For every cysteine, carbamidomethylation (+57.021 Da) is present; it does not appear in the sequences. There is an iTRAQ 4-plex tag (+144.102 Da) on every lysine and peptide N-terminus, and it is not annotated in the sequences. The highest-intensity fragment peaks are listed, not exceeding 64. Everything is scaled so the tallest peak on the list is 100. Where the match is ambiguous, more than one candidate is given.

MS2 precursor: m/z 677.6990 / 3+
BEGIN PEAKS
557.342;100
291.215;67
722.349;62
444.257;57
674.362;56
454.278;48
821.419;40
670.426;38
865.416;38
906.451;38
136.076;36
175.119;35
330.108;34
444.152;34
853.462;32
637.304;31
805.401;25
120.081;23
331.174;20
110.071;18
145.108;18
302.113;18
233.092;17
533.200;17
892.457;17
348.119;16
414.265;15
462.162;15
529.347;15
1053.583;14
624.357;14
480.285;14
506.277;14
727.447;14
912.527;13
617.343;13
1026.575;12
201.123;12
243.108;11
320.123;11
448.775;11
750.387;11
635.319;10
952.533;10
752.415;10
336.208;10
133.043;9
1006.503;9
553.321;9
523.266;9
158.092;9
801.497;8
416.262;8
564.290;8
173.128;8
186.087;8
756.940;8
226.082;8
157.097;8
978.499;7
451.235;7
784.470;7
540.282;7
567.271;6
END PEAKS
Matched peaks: immonium Y (136.076) | whole tag (145.108) | int(GQ-CO) (158.092) | int(VT-CO) (173.128) | int(GQ) (186.087) | int(VT) (201.123) | int(QN) (243.108) | y1 (291.215) | b2 (331.174) | a3 (416.262) | b3 (444.257) | y2 (454.278) | a4 (529.347) | b4 (557.342) | y3 (617.343) | b5 (670.426) | y4 (674.362) | b6 (727.447) | b7 (784.470) | y5 (805.401) | y6 (906.451) | b8 (912.527) | b9 (1026.575)
Ranked matches:
1. GEILIGGQNVTMGYYK [99%]
PTMs: only the fixed ones
Error: +0.1 ppm
Explained intensity: 48%
Bond coverage: 14 of 15
Source protein: Fatty acid CoA ligase Acsl3 (Acsl3, Q9CZW4)
Position in protein: 526-541
Protein's organism: Mus musculus

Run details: This one is from Mus musculus. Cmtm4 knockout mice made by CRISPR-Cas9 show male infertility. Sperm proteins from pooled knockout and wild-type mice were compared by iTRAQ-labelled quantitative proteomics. Sample details: material: sperm; itraq mix: Cmtm4 knockout and wild type. Proteolysis: trypsin. The instrument in this experiment was Q Exactive.